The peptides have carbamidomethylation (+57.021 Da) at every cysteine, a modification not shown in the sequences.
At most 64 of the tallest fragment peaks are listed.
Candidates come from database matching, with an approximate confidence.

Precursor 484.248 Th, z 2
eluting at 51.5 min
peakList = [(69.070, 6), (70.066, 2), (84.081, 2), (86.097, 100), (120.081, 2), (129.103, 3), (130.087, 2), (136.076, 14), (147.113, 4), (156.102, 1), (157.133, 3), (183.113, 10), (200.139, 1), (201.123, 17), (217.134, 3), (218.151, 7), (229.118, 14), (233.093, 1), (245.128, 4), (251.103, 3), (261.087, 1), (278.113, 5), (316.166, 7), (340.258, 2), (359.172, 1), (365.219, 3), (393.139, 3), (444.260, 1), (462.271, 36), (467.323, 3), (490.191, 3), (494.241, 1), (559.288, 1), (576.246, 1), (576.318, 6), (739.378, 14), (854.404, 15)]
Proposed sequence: IDYNPFAK
Reliability: 99%
Explained intensity: 89% | Measured neutral mass: 966.481 Da
What each peak is: immonium P at 70.066, immonium K-NH3 at 84.081, immonium L/I at 86.097, immonium F at 120.081, y1-H2O at 129.103, y1-NH3 at 130.087, immonium Y at 136.076, y1 at 147.113, y2-H2O at 200.139, a2 at 201.123, int. PF-CO at 217.134, y2 at 218.151, b2 at 229.118, int. PF at 245.128, int. YN at 278.113, int. PFA at 316.166, int. NPF at 359.172, y3 at 365.219, int. DYN at 393.139, y4-H2O at 444.260, y4 at 462.271, int. DYNP at 490.191, y5-NH3 at 559.288, y5 at 576.318, y6 at 739.378, y7 at 854.404

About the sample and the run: The sample was obtained from Homo sapiens. Sample details: strain: U2OS; treatment: hydroxyurea; time: 2 h; extract: His10-SUMO-2 conjugate purification (denaturing). For digestion, trypsin was used. The spectra were recorded with HCD fragmentation.